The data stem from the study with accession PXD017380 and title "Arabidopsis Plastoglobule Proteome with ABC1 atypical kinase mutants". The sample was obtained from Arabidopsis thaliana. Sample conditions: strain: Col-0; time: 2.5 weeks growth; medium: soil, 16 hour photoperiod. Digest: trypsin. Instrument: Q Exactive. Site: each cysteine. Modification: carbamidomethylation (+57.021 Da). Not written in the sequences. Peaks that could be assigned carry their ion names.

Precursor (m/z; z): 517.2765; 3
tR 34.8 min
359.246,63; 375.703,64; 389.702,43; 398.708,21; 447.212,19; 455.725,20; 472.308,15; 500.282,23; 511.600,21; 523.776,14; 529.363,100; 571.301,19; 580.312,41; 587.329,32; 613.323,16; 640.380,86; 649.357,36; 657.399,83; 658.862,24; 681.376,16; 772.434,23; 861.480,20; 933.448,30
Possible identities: unassigned
Neutral mass: 1548.808 Da